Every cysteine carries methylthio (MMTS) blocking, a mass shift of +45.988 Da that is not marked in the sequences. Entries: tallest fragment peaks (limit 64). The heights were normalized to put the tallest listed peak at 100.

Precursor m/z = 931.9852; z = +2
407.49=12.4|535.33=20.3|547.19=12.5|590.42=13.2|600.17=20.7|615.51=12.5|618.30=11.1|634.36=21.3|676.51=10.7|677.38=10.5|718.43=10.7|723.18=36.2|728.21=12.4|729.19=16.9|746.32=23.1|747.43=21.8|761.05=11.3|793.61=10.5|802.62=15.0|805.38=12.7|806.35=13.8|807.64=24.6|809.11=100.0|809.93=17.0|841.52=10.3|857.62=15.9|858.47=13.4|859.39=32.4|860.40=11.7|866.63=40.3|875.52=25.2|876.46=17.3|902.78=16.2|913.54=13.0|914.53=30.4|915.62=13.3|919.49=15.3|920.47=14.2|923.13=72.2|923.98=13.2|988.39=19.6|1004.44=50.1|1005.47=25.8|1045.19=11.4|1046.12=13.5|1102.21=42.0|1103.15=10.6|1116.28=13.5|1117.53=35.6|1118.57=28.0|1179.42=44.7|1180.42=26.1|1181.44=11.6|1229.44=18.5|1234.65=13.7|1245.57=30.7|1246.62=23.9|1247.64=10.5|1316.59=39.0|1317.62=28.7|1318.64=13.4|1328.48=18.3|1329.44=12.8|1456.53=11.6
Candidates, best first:
1) MN(deam)GDKAQIEQIVQFLK | 95%
PTMs: deamidation on N2; Monoisotopic mass: 1861.9608 Da; Matched intensity: 61%; Bond coverage: 12 of 15; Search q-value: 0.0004; Species: Bemisia tabaci; Residues whose order the peaks leave open: G3-D4, F14-K16
Fragment assignments: 535.33 = y4, 547.19 = b5, 600.17 = b6-H2O, 618.30 = b6, 634.36 = y5, 723.18 = y12++, 728.21 = b7-H2O, 729.19 = b7-NH3, 746.32 = b7, 747.43 = y6, 809.11 = y14++, 859.39 = b8, 860.40 = b8 13C, 866.63 = y15++, 875.52 = y7, 876.46 = y7 13C, 923.13 = precursor-H2O++, 988.39 = b9, 1004.44 = y8, 1005.47 = y8 13C, 1117.53 = y9, 1118.57 = y9 13C, 1229.44 = b11, 1245.57 = y10, 1246.62 = y10 13C, 1316.59 = y11, 1317.62 = y11 13C, 1328.48 = b12, 1329.44 = b12 13C, 1456.53 = b13

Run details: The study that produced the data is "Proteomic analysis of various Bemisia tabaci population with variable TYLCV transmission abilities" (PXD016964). The analysed material came from Bemisia tabaci. Conditions of this sample: material: whole adult insects; medium: cotton seedlings. Digestion: trypsin. The instrument in this experiment was LTQ Orbitrap Velos. MS2 resolution: low (0.5 m/z tolerance).